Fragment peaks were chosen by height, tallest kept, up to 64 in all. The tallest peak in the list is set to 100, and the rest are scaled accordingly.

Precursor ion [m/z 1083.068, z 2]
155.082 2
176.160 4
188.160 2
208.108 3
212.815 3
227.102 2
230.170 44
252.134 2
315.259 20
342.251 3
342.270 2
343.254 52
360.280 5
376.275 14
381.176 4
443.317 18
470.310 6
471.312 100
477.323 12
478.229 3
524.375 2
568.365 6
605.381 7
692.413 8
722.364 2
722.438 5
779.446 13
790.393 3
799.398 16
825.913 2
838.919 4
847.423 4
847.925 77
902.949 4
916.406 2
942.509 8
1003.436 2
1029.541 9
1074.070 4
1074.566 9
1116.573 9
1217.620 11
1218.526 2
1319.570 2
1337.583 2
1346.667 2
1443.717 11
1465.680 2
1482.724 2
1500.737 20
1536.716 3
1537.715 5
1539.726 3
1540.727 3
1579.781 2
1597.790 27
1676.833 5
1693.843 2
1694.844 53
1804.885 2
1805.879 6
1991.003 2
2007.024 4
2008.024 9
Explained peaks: y1 at 376.28, y2 at 477.32, y3 at 605.38, y4 at 692.41, y5 at 779.45, y6 at 942.51, y7 at 1029.54, y8 at 1116.57, y9 at 1217.62, y10 at 1346.67, y11 at 1443.72, y11^2 at 722.36, y12 at 1500.74, y13 at 1597.79, y13^2 at 799.40, y14 at 1694.84, y14^2 at 847.93, b1 at 343.25, b2 at 471.31, b3 at 568.37, b5 at 722.44, y12-H2O at 1482.72, y13-H2O at 1579.78, y13-H2O^2 at 790.39, y14-H2O at 1676.83, y14-H2O^2 at 838.92, y15-H2O at 1804.89, y15-NH3 at 1805.88, y15-H2O^2 at 902.95, a1 at 315.26, a2 at 443.32, parent-H2O^2 at 1074.07, parent-NH3^2 at 1074.57, internal PG at 155.08, internal PE at 227.10, internal PPG at 252.13, internal PGPE at 381.18, internal PPGPE at 478.23, whole tag at 230.17
Top candidate: (tmt)-LQPPGPETSSYSSQTK(tmt) - secure
Theoretical neutral mass: 2164.1418 Da | Cleavages seen: 15 of 15 | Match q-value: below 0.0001 | Species: Equus caballus | Residues whose order the peaks leave open: none

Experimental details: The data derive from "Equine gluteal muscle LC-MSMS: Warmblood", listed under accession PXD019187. Taxon: Equus caballus. Snap-frozen gluteal muscle in RIPA buffer; FASP trypsin digest; C18 desalting; TMT10 labelling, pooled; OFFGEL fractionation into 12 fractions; EASY-nLC 1200 C18 nano-LC; Q Exactive HF-X, top 20 HCD. Enzyme: trypsin.